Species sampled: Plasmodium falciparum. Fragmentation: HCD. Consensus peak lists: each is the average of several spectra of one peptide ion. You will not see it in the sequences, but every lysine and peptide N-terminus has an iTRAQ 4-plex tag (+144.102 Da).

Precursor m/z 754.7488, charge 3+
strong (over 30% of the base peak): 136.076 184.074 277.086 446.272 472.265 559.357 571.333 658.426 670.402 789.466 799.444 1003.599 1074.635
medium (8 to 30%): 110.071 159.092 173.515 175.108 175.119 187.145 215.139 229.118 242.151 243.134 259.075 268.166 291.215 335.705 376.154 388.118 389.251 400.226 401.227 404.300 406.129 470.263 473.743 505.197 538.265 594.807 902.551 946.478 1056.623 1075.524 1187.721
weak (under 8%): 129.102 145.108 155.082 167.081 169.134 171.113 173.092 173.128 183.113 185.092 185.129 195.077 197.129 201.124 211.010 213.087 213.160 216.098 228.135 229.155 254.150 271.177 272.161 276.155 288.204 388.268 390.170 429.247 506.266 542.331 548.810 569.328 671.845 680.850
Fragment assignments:
175.119 → y1 +R
288.204 → y2 +L
389.251 → y3 +T
446.272 → y4 +G
559.357 → y5 +I
658.426 → y6 +V
789.466 → y7 +M
902.551 → y8 +L
1003.599 → y9 +T
1074.635 → y10 +A
1187.721 → y11 +L
401.227 → b3 +ANA
472.265 → b4 +A
571.333 → b5 +V
670.402 → b6 +V
799.444 → b7 +E
946.478 → b8 +M[Oxidation]
1075.524 → b9 +E
271.177 → y2-NH3
429.247 → y4-NH3
542.331 → y5-NH3
1056.623 → y10-H2O
155.082 → AT-H2O internal
171.113 → AV internal
173.092 → AT internal
185.129 → LA internal
187.145 → TL-CO internal
197.129 → TL-H2O internal
201.124 → VE-CO internal
213.160 → VI internal
215.139 → TL internal
229.118 → VE internal
242.151 → AAV internal
243.134 → EL internal
254.150 → IGT-H2O internal
259.075 → EM[Oxidation]-H2O internal
272.161 → IGT internal
277.086 → EM[Oxidation] internal
376.154 → VEM[Oxidation] internal
388.118 → EM[Oxidation]E-H2O internal
390.170 → M[Oxidation]EL internal
406.129 → EM[Oxidation]E internal
505.197 → VEM[Oxidation]E internal
145.108 → tag ion
Candidate: ANAAVVEM[Oxidation]ELATLMVIGTLR
Estimated confidence: confident
Close rivals: none close
Modified residues: oxidation on M8 | Theoretical neutral mass: 2261.2245 Da | Protein: Purine nucleoside phosphorylase (PNP, Q8I3X4) | Residues: 176-195